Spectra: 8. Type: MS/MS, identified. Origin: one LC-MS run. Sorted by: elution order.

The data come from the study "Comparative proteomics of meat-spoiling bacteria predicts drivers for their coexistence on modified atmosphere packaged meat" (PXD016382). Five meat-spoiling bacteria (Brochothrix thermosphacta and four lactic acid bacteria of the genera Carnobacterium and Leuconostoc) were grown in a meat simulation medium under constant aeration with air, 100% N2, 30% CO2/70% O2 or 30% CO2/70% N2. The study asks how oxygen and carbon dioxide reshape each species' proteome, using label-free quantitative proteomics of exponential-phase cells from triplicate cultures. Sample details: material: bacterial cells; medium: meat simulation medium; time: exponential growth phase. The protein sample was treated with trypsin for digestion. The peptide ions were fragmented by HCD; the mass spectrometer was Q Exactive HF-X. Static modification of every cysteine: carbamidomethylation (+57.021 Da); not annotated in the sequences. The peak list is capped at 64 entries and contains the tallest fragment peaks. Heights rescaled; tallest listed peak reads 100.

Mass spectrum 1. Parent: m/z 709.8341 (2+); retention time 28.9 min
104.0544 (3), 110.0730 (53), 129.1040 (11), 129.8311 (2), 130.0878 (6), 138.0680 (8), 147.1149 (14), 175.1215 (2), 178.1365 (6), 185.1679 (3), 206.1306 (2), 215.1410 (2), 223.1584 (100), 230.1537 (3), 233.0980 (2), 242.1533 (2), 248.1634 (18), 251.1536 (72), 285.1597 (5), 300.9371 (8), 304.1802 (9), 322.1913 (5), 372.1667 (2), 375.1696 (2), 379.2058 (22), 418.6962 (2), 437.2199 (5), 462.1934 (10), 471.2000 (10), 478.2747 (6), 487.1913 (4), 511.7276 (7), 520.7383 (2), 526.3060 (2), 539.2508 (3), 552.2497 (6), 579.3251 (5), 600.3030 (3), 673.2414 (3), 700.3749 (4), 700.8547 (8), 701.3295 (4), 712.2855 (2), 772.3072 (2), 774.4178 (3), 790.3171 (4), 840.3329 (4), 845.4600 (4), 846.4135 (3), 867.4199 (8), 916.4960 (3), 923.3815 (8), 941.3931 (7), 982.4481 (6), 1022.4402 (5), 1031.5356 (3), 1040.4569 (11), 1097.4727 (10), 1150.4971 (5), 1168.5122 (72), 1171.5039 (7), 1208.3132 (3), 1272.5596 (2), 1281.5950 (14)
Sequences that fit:
1. HIADDCQTVMTK | 0.99
Order not fixed by the main ion series: none
Annotated peaks:
ion	m/z
a2	223.1584
y10	1168.5122
b2	251.1536
H immonium	110.0730
y3	379.2058
y2	248.1634
y11	1281.5950
y1	147.1149
y1-18	129.1040
b9	1040.4569
b8-18^2	462.1934
y9	1097.4727
b8^2	471.2000
b3-18	304.1802
y7	867.4199
b8-18	923.3815
b8	941.3931
b9-18^2	511.7276
b10	1171.5039
b5	552.2497
y4	478.2747
y1-17	130.0878
y8	982.4481
b4	437.2199
b9-18	1022.4402
y5	579.3251
y10-18	1150.4971
b3	322.1913
b7	840.3329
y2-18	230.1537
M immonium	104.0544
b11	1272.5596
b6	712.2855
int MT	233.0980
b9^2	520.7383

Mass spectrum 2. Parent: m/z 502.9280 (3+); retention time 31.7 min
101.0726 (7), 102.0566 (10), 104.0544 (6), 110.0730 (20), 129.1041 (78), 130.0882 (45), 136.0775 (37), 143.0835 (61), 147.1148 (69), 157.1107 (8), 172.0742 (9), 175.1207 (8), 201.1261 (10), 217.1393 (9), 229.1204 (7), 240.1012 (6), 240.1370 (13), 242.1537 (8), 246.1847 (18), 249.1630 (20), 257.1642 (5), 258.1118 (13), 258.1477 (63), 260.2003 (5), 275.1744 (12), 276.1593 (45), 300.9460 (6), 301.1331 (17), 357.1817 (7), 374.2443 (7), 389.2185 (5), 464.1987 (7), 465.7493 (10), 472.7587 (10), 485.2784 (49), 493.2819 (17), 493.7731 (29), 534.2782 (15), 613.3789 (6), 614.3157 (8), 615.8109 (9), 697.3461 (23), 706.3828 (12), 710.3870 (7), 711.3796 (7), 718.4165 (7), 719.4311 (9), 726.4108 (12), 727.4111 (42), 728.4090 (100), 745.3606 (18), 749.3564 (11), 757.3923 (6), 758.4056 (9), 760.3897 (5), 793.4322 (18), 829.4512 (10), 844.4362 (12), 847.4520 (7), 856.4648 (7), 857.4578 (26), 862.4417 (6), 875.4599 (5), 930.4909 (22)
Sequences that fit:
1. IYYHHSGFQGGLK | 0.99
Order not fixed by the main ion series: S6-Q9
Annotated peaks:
ion	m/z
y1-18	129.1041
y1	147.1148
y5-17	485.2784
y1-17	130.0882
Y immonium	136.0775
y12^2	697.3461
y9	930.4909
a2	249.1630
H immonium	110.0730
y8	793.4322
y10^2	534.2782
y9^2	465.7493
y11^2	615.8109
int YYH	464.1987
y4	374.2443
Q immonium	101.0726
y2	260.2003

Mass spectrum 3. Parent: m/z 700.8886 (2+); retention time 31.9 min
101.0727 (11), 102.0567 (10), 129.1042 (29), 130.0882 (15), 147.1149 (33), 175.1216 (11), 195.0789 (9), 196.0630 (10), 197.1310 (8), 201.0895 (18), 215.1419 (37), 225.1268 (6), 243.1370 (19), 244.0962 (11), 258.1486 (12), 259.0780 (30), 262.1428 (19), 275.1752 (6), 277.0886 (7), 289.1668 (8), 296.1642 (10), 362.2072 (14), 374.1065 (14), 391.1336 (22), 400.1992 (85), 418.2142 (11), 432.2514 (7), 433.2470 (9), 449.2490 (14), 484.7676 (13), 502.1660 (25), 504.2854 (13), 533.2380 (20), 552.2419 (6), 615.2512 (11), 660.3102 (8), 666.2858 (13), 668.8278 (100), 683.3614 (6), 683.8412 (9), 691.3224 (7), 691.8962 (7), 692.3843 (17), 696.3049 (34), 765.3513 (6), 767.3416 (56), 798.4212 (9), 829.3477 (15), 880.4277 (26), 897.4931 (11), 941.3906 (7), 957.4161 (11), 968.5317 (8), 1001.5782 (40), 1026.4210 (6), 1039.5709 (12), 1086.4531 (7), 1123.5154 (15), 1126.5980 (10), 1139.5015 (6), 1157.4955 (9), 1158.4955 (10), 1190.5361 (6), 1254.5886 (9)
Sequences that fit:
1. RAGDPSTLVAASQK | 0.99
Order not fixed by the main ion series: R1-D4, P5-L8
Annotated peaks:
ion	m/z
b4	400.1992
y10	1001.5782
y1	147.1149
y1-18	129.1042
y1-17	130.0882
y3	362.2072
b9^2	449.2490
b10^2	484.7676
y5	504.2854
b11	1039.5709
y2-17	258.1486
b9	897.4931
Q immonium	101.0727
int AGD	244.0962
b12	1126.5980
b8	798.4212
y4	433.2470
b10	968.5317
y2	275.1752
Another precursor seems to contribute: ELAEQYNM[+15.9949]EEK, 2+, precursor 700.32. Ions: b2 243.1370, y4 552.2419, y5 666.2858, y6 829.3477, y7 957.4161, y8 1086.4531, y9 1157.4955

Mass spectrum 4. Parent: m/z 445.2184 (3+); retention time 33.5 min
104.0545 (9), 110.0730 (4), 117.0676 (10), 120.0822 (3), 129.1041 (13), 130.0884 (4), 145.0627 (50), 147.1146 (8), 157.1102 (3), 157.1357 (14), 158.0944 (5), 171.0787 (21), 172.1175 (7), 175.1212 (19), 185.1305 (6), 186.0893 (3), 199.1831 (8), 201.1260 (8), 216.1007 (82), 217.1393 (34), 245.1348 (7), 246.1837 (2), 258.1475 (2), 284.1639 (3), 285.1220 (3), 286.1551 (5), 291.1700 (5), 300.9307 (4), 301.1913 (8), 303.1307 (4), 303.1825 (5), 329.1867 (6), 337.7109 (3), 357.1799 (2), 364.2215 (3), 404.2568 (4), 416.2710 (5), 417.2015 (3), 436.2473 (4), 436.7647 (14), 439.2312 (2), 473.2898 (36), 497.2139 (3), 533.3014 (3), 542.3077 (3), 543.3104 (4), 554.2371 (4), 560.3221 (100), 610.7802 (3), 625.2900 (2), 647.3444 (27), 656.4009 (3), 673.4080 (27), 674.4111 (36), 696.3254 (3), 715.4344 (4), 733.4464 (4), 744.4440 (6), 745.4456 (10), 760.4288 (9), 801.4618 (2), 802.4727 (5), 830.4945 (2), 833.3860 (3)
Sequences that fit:
1. LLNCHASDFEK | 0.90
Order not fixed by the main ion series: S7-E10
Annotated peaks:
ion	m/z
y1-18	129.1041
a2	199.1831
y1	147.1146
y9^2	554.2371
H immonium	110.0730
y1-17	130.0884
F immonium	120.0822
y10^2	610.7802
y7	833.3860
y7^2	417.2015
y8^2	497.2139
y6	696.3254
y2-18	258.1475
y5	625.2900

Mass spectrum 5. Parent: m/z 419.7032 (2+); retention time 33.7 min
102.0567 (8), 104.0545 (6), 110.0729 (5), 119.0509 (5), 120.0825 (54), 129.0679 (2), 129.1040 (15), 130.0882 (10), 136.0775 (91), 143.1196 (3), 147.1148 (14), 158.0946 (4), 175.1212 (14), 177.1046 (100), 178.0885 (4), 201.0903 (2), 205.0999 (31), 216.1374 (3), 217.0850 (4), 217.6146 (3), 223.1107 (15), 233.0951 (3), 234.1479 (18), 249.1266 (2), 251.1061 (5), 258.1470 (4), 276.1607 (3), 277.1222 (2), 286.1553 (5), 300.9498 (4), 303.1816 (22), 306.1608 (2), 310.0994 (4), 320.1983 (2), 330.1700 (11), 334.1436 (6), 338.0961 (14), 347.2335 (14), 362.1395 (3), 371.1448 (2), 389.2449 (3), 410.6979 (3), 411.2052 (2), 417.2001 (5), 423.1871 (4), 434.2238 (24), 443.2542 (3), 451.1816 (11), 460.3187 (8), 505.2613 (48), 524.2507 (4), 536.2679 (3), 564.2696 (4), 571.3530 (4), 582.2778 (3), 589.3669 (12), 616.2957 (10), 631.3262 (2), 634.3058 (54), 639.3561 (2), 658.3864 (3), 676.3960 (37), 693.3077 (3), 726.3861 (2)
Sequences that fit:
1. GFEAMGAR | 0.99
Order not fixed by the main ion series: G1-F2, G6-A7
Annotated peaks:
ion	m/z
a2	177.1046
y6	634.3058
F immonium	120.0825
y5	505.2613
b2	205.0999
y4	434.2238
y3	303.1816
y1	175.1212
y6-18	616.2957
E immonium	102.0567
M immonium	104.0545
b3	334.1436
y4-17	417.2001
y3-17	286.1553
y1-17	158.0946
y4^2	217.6146
p-18^2	410.6979
int FE-28	249.1266
int GA	129.0679
int EA	201.0903
int FE	277.1222
Another precursor seems to contribute: YSEILSK, 2+, precursor 420.23. Ions: y1 147.1148, y2 234.1479, b2 251.1061, y3 347.2335, y4 460.3187, y5 589.3669, y6 676.3960

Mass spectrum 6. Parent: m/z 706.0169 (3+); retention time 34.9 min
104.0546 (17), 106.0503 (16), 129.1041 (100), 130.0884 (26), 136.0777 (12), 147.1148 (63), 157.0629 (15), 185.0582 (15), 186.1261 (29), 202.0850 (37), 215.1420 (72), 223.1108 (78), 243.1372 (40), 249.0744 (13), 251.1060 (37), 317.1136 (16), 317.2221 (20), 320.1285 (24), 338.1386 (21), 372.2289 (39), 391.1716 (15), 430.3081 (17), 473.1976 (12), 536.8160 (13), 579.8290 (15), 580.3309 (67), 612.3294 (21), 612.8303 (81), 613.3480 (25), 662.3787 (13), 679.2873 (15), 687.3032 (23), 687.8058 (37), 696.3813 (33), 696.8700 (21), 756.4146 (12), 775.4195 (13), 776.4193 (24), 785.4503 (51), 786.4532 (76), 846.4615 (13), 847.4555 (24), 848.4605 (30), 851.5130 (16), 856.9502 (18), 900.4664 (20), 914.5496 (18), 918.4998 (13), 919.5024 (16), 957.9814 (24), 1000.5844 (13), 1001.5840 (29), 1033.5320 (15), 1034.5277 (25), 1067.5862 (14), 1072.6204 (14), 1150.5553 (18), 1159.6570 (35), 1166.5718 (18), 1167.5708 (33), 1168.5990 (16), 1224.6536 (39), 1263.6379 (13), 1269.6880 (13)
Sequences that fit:
1. SNDSSNLETTSEGSGVIYKK | 0.90
Order not fixed by the main ion series: S1-N2, S5-N6, L7-E8, S11-E12, G13-K19
Annotated peaks:
ion	m/z
y1-18	129.1041
y1	147.1148
b2	202.0850
y1-17	130.0884
y18^2	957.9814
y17^2	900.4664
y16^2	856.9502
y8	851.5130
b3	317.1136
b2-17	185.0582
y10	1067.5862
y12	1269.6880
Y immonium	136.0777
y14^2	756.4146

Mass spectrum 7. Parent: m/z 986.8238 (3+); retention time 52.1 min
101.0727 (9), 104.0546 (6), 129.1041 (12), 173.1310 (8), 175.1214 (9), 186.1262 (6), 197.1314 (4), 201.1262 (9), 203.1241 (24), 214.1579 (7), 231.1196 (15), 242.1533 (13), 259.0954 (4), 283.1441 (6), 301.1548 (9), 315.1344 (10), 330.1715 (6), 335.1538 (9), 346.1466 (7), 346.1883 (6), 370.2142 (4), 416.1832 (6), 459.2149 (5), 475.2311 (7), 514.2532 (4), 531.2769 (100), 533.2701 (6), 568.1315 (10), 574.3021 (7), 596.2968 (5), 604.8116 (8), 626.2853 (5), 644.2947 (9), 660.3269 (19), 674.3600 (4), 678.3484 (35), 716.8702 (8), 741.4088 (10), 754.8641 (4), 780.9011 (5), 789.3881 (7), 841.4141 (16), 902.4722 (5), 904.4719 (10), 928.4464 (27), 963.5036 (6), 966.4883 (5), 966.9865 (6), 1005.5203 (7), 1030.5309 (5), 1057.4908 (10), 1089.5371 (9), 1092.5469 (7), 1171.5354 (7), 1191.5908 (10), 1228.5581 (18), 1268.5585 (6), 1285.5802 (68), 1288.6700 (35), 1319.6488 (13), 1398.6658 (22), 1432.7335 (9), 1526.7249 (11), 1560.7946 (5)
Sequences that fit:
1. MVDGKPIYTGEQIQIGGNESYFPVCR | 0.99
Order not fixed by the main ion series: M1-V2, G4-I7, G10-E11, P23-V24
Annotated peaks:
ion	m/z
y4	531.2769
y11	1285.5802
y5	678.3484
y7	928.4464
a2	203.1241
y12	1398.6658
b12^2	660.3269
y10	1228.5581
y6	841.4141
b2	231.1196
b12	1319.6488
int QI	242.1533
y13	1526.7249
b7	741.4088
y8	1057.4908
b8	904.4719
int GEQ	315.1344
b11	1191.5908
y2	335.1538
b13	1432.7335
Q immonium	101.0727
int DGK	301.1548
y1	175.1214
b13^2	716.8702
y9	1171.5354
b3	346.1466
b9	1005.5203
int QI-28	214.1579
M immonium	104.0546
y11-17	1268.5585
int GK	186.1262
int TGEQ	416.1832
b14^2	780.9011
b11^2	596.2968
b14	1560.7946
int PV	197.1314
y4-17	514.2532
y13-18^2	754.8641
int QIQ	370.2142

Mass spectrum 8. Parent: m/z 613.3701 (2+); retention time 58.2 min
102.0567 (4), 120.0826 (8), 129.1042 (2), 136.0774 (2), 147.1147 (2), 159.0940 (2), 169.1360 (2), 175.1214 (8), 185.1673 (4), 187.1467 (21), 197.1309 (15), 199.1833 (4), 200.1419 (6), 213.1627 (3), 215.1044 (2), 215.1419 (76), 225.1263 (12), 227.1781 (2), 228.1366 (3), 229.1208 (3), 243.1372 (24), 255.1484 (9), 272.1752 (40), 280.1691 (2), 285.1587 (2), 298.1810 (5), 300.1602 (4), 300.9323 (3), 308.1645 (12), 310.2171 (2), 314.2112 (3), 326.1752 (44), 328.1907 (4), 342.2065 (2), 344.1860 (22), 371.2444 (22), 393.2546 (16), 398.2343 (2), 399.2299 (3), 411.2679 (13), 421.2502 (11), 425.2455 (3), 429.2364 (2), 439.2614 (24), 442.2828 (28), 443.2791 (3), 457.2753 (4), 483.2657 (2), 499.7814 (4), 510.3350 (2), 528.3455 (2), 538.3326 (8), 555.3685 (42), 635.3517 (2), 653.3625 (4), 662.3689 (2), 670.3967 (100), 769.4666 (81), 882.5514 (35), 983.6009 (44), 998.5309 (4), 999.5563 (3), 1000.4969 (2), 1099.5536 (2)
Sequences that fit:
1. ELTLVDLAVPR | 0.99
Order not fixed by the main ion series: E1-L2
Annotated peaks:
ion	m/z
y6	670.3967
y7	769.4666
a2	215.1419
y9	983.6009
b3-18	326.1752
y5	555.3685
y2	272.1752
y8	882.5514
y4	442.2828
b2	243.1372
b4-18	439.2614
b3	344.1860
y3	371.2444
int VP	197.1309
b2-18	225.1263
y2-17	255.1484
y1	175.1214
b5-18	538.3326
b6-18	653.3625
a1	102.0567
int DLA	300.1602
b4	457.2753
int LV-28	185.1673
int LVD	328.1907
int TLV	314.2112
int DL	229.1208
int LV	213.1627
int VDLA	399.2299
int TLVD	429.2364
int VP-28	169.1360
int VD	215.1044